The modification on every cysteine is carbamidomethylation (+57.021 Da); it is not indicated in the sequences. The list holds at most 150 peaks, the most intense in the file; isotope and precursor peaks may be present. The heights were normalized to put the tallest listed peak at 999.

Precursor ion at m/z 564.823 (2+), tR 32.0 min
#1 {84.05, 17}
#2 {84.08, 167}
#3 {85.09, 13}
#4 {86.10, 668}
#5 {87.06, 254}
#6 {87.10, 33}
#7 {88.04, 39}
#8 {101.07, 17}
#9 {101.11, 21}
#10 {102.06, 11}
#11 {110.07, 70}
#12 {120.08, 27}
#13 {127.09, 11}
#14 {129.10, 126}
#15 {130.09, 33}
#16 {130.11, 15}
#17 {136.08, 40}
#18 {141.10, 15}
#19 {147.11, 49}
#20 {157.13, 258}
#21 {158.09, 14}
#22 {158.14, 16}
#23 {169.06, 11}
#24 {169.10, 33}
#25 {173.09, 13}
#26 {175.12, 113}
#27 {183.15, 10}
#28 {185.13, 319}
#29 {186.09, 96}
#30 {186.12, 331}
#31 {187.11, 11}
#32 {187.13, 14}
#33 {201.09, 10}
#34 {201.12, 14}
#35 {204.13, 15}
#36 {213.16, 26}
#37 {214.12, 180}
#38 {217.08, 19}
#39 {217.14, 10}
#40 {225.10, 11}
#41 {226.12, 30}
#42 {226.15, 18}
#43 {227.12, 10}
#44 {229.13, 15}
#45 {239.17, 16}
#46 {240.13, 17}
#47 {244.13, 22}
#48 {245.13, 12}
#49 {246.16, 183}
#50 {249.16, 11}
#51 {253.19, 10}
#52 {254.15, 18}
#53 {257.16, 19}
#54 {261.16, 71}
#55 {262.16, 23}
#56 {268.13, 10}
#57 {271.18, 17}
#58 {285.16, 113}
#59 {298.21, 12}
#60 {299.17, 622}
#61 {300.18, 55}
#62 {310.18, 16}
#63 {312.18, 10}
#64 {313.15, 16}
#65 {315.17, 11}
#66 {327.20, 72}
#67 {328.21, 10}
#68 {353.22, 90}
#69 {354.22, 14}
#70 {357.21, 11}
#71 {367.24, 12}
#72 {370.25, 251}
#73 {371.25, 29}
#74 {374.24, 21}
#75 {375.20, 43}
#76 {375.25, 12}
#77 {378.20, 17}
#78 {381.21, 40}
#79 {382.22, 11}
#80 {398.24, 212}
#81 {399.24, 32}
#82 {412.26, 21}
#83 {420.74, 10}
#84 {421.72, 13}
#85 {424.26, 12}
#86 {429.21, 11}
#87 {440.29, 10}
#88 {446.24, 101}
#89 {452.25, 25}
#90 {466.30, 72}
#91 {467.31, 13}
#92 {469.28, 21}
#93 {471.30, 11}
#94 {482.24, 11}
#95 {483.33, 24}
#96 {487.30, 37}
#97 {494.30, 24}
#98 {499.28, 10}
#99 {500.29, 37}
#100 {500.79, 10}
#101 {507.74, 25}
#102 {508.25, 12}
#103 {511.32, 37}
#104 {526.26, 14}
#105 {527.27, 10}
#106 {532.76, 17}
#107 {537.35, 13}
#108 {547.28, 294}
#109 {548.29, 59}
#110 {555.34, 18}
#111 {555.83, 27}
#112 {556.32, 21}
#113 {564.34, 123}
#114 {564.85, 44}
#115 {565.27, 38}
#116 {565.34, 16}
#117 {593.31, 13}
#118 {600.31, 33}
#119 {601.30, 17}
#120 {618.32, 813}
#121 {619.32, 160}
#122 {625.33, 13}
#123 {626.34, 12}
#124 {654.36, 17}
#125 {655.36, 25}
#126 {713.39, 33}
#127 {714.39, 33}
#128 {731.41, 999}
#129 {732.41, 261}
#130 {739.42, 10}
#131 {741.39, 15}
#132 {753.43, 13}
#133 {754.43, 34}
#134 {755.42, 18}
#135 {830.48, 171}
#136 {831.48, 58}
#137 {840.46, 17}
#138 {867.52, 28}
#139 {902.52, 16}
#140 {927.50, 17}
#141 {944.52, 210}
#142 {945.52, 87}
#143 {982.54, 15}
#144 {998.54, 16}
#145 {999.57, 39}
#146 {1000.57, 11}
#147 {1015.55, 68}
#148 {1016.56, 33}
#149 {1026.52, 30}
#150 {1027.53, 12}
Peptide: LANVLATAEAR
Chance of being right: 99%
Alternative assignments: none close
Modified residues: none
Monoisotopic mass: 1127.6299 Da
Bond coverage: 10 of 10
Protein: Large ribosomal subunit protein bL9 (rplI, Q7MYU9)
Residues: 58-68
Organism: Photorhabdus laumondii
Peak labels: 84.05 -> Imm-E-H2O; 86.10 -> Imm-L/I; 87.06 -> Imm-N; 87.10 -> Imm-L/I isotope; 102.06 -> Imm-E; 157.13 -> a2; 158.09 -> y1-NH3; 158.14 -> a2 isotope; 173.09 -> AT internal; 175.12 -> y1; 185.13 -> b2; 186.09 -> AN internal; 186.12 -> NV-CO internal; 187.13 -> NV-CO internal isotope; 201.09 -> AE internal; 213.16 -> VL internal; 214.12 -> NV internal; 226.12 -> ATA-H2O internal; 227.12 -> ATA-H2O internal isotope; 229.13 -> y2-NH3; 244.13 -> ATA internal; 246.16 -> y2; 271.18 -> a3; 285.16 -> ANV internal; 299.17 -> b3; 300.18 -> b3 isotope; 327.20 -> NVL internal; 328.21 -> NVL internal isotope; 370.25 -> a4; 371.25 -> a4 isotope; 375.20 -> y3; 381.21 -> b4-NH3; 382.22 -> b4-NH3 isotope; 398.24 -> b4; 399.24 -> b4 isotope; 429.21 -> y4-NH3; 446.24 -> y4; 483.33 -> a5; 494.30 -> b5-NH3; 499.28 -> y10-H2O^2+; 511.32 -> b5; 547.28 -> y5; 548.29 -> y5 isotope; 600.31 -> y6-H2O; 601.30 -> y6-NH3; 618.32 -> y6; 619.32 -> y6 isotope; 713.39 -> y7-H2O; 731.41 -> y7; 732.41 -> y7 isotope; 830.48 -> y8; 831.48 -> y8 isotope; 927.50 -> y9-NH3; 944.52 -> y9; 945.52 -> y9 isotope; 1015.55 -> y10; 1016.56 -> y10 isotope

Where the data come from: Organism of origin: Photorhabdus laumondii. The protease here was trypsin. Source instrument: Q Exactive.